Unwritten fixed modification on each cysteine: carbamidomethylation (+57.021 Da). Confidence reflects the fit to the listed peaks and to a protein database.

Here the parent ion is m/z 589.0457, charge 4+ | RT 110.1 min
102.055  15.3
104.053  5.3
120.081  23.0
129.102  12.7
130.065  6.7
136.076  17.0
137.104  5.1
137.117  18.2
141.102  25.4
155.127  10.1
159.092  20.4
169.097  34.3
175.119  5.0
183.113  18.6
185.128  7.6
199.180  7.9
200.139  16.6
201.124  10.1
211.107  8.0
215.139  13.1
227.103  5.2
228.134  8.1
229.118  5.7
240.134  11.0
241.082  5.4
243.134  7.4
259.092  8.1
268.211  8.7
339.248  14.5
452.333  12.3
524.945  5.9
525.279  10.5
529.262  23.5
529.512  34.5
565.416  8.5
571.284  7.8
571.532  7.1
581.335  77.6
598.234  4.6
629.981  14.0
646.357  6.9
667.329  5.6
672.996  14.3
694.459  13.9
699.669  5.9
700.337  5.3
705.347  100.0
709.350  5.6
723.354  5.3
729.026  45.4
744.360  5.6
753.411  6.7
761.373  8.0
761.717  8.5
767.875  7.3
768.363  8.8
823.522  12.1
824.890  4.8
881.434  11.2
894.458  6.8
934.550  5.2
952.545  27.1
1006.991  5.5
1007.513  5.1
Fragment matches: 175.119 y(1)+, 524.945 y(13)+++, 629.981 y(16)+++, 672.996 y(17)+++, 705.347 y(18)+++, 529.262 y(18)++++, 729.026 y(19)+++, 571.284 y(20)++++, 169.097 b(2)+, 240.134 b(3)+, 761.373 b(14)++, 141.102 a(2)+, 102.055 immonium E, 159.092 immonium W, 525.279 y(13)+++ M+1, 529.512 y(18)++++ M+1, 571.532 y(20)++++ M+1
ID: APAPEAEDEEVARRLWAESAR
Probability: 90%
Other candidates: nothing close
Mods: none | Matched intensity: 43% | From protein: Retinol dehydrogenase 13 (RDH13, Q8NBN7) | Residues: 295-315 | Organism: Homo sapiens | Observed mass: 2352.154 Da | Stretches of unproven order: A6-D8, E9-R14, L15-A20

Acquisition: Material from Homo sapiens was analysed. Experimental condition: material: prostate tissue, FFPE radical prostatectomy; extract: whole cell protein extract, FASP digest; method: super-SILAC spike-in, SAX fractionation, Q Exactive. Protease: trypsin. Acquired with HCD fragmentation.